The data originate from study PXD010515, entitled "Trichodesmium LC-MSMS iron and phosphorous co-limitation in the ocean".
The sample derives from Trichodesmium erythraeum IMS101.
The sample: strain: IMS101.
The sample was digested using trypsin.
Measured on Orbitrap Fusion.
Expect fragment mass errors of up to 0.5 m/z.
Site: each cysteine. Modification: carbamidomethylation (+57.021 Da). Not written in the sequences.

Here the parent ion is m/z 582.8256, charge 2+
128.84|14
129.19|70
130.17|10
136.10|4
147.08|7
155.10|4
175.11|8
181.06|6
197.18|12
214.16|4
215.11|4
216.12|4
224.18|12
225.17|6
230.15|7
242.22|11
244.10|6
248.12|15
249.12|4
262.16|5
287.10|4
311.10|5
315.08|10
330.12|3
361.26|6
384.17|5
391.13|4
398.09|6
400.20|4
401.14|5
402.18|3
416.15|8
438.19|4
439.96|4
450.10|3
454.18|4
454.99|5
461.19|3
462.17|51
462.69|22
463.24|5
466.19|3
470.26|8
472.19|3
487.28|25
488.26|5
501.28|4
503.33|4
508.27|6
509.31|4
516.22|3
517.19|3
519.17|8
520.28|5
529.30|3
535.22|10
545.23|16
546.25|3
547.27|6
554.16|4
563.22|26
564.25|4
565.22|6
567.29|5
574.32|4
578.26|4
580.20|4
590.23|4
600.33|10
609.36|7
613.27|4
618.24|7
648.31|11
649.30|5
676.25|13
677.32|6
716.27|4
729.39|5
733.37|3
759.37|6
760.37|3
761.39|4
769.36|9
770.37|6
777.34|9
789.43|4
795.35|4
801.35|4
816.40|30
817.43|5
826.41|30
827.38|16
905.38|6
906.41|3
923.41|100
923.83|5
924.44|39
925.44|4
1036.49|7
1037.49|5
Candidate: KLPGCTFITK (confidence 0.99)
PTMs: only the fixed ones | Elemental formula: C53H89N13O14S | Precursor error: -0.5 ppm | Share of listed intensity explained: 39% | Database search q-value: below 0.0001 | From protein: Chromophore lyase CpcT/CpeT 2 (cpcT2, Q10UX2) | Species: Trichodesmium erythraeum | Residues the ladder does not order: none
Identified fragments:
| m/z | ion |
|---|---|
| 129.19 | y1-18 |
| 147.08 | y1 |
| 214.16 | a2 |
| 224.18 | b2-18 |
| 230.15 | y2-18 |
| 242.22 | b2 |
| 248.12 | y2 |
| 361.26 | y3 |
| 462.17 | y8^2 |
| 508.27 | y4 |
| 609.36 | y5 |
| 769.36 | y6 |
| 826.41 | y7 |
| 827.38 | y7 isotope |
| 923.41 | y8 |
| 1036.49 | y9 |
| 1037.49 | y9 isotope |